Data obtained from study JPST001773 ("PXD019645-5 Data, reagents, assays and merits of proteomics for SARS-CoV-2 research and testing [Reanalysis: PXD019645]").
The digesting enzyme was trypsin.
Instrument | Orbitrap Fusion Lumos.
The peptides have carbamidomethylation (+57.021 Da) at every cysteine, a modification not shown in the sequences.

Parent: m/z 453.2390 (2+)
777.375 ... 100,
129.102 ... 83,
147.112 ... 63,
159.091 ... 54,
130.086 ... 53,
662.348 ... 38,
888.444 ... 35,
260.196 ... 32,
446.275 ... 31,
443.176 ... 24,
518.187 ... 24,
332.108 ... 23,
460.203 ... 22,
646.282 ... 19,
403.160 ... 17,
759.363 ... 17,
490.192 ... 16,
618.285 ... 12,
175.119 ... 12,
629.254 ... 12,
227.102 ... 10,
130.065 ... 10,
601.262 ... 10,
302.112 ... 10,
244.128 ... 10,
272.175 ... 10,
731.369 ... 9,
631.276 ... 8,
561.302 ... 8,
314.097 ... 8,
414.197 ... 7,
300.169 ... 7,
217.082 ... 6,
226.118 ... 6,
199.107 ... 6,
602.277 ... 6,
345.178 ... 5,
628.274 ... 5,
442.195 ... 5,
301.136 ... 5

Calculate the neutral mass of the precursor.
The calculation (m/z − 1.00728) × 2 returns 904.463 Da.

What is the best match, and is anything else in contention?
{"KDTDWLK": "99%"}

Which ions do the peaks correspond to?
y(1) 147.112, y(2) 260.196, y(3) 446.275, y(4) 561.302, y(5) 662.348, y(6) 777.375, b(2) 244.128, b(3) 345.178, b(4) 460.203, b(5) 646.282, b(6) 759.363, y(1)-H2O 129.102, y(1)-NH3 130.086, b(2)-H2O 226.118, b(2)-NH3 227.102, b(4)-H2O 442.195, b(4)-NH3 443.176, b(5)-H2O 628.274, b(5)-NH3 629.254, a(5) 618.285, a(6) 731.369, internal DT 217.082, internal WL-CO 272.175, internal WL 300.169, internal DW 302.112, internal DTD-H2O 314.097, internal DTD 332.108, internal TDW 403.160, internal DTDW 518.187, imm W 159.091

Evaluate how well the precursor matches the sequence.
Theoretical m/z 453.2400; mass error -2.2 ppm.

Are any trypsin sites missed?
Cleavage did not occur after K1; the total is 1.